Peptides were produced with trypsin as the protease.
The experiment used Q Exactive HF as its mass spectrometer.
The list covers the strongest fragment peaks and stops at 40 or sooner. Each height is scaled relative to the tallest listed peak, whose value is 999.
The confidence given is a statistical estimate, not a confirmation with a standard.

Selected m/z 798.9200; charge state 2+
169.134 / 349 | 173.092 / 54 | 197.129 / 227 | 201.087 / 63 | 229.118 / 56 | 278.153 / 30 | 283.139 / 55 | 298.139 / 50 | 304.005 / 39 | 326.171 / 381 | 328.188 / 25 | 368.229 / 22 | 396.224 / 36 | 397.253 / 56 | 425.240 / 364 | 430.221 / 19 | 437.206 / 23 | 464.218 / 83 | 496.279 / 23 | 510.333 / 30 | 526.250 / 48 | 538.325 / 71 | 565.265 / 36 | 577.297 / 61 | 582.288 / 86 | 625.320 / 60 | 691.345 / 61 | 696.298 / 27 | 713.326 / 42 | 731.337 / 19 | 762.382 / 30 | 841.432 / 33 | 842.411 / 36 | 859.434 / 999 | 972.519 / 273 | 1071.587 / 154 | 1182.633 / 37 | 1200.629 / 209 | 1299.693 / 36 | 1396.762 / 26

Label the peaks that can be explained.
278.153 (y2); 464.218 (y4); 577.297 (y5); 691.345 (y6); 762.382 (y7); 859.434 (y8); 430.221 (y8 2+); 972.519 (y9); 1071.587 (y10); 1200.629 (y11); 1299.693 (y12); 1396.762 (y13); 201.087 (b2); 298.139 (b3); 526.250 (b5); 625.320 (b6); 841.432 (y8-H2O); 842.411 (y8-NH3); 173.092 (a2); 169.134 (int(PV-CO)); 197.129 (int(PV)); 229.118 (int(VE)); 283.139 (int(PAN)); 326.171 (int(EPV)); 328.188 (int(VEV)); 396.224 (int(IPAN)); 425.240 (int(PVEV)); 538.325 (int(PVEVI)); 582.288 (int(PANLGE))

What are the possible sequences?
AEPVEVIPANLGEMK 0.99

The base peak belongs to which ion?
At m/z 859.434 the ion is y8, which denotes the last 8 residues (PANLGEMK), charge 1+.

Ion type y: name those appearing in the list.
y2, y4, y5, y6, y7, y8, y9, y10, y11, y12 and y13.

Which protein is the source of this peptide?
Disulfide isomerase (HCCG_00813, A0ABN0B9L3), residues 52 to 66 (not unique: other genes encoding it, 1).

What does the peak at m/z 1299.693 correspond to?
That's y12 at m/z 1299.693, in other words the last 12 residues (VEVIPANLGEMK), charge 1+.